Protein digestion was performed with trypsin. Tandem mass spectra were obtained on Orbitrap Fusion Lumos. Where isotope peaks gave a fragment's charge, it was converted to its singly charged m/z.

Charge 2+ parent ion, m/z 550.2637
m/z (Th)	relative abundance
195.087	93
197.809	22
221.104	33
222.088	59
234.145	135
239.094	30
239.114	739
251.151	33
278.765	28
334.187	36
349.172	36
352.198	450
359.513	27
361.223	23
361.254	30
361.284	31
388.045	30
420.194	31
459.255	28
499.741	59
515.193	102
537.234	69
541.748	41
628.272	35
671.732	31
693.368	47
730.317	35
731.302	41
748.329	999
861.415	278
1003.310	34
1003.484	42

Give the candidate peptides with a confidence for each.
- THIPNGMDSK	confident, 99%

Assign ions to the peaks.
234.145 -> y2; 349.172 -> y3; 537.234 -> y5; 748.329 -> y7; 861.415 -> y8; 499.741 -> y9 2+; 239.114 -> b2; 352.198 -> b3; 730.317 -> y7-H2O; 731.302 -> y7-NH3; 221.104 -> b2-H2O; 334.187 -> b3-H2O; 541.748 -> prec-NH3 2+; 251.151 -> internal HI; 515.193 -> internal PNGMD

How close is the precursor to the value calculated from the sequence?
m/z (calc) = 550.2637; error = 0.0 ppm.

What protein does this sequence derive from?
Sorting nexin-3 (SNX3, Q08826), residues 45 to 54.

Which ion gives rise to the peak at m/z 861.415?
The ion at m/z 861.415 is y8, corresponding to the last 8 residues (IPNGMDSK), charge 1+.